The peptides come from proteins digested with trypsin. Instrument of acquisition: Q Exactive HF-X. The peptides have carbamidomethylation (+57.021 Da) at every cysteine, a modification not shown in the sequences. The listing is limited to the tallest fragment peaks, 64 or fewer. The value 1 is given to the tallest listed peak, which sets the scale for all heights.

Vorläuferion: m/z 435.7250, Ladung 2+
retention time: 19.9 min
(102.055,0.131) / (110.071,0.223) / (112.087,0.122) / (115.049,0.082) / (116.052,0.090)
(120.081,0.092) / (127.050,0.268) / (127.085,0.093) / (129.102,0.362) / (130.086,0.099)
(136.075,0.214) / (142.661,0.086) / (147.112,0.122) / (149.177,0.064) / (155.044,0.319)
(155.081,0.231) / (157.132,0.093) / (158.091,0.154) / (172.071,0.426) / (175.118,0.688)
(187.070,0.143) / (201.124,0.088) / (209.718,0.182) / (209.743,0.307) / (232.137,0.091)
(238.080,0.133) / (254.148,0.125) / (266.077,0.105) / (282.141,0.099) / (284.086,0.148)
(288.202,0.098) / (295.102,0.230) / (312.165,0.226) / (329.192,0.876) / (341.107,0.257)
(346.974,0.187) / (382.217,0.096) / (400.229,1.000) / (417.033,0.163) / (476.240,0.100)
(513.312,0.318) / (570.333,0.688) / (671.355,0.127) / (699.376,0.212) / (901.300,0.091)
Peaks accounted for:
175.118: y_1
232.137: y_2
329.192: y_3
400.229: y_4
513.312: y_5
570.333: y_6
699.376: y_7
172.071: b_2
158.091: y_1-NH3
312.165: y_3-NH3
382.217: y_4-H2O
155.044: b_2-NH3
284.086: b_3-NH3
341.107: b_4-NH3
127.085: int(PG-CO)
155.081: int(PG)
187.070: int(EG)
102.055: imm E
112.087: imm R-NH3
Peptide call: GNEGLAPGR (99%)
Mods: none
Theoretical neutral mass: 869.4355 Da
Explained intensity: 62%
Bonds covered: 7 of 8
Precursor neutral mass: 869.435 Da
Residues the ladder does not order: G1-N2